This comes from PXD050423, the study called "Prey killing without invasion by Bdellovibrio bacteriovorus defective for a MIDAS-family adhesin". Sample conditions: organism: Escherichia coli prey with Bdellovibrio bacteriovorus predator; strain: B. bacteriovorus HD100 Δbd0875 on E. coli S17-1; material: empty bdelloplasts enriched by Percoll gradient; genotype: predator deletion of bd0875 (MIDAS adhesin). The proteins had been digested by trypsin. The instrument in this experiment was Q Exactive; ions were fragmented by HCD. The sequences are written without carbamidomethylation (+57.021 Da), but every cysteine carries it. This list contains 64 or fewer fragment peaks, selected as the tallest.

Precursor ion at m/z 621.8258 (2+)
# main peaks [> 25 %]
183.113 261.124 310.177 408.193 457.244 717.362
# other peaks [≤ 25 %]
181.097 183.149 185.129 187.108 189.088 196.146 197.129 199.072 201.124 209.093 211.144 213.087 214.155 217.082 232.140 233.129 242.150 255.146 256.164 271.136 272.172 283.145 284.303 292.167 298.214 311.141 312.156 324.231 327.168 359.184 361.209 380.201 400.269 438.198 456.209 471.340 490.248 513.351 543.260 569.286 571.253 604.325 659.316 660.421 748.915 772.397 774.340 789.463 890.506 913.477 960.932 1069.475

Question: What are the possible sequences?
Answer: LSEPVPYFYK
Probability: 0.98

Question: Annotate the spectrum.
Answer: b_2-H2O = 183.113, b_2 = 201.124, y_2-H2O = 292.167, y_2 = 310.177, b_3-H2O = 312.156, y_5²⁺ = 359.184, int. PYF = 408.193, y_3 = 457.244, int. PYFY = 571.253, y_5 = 717.362, y_7 = 913.477

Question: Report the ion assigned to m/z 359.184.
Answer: mz=359.184; ion=y_5²⁺; description=the last 5 residues (PYFYK), charge 2+

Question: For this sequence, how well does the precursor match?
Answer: Since the calculated m/z is 621.8239, the error works out to +3.1 ppm.

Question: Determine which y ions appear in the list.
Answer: y2, y3, y5 and y7.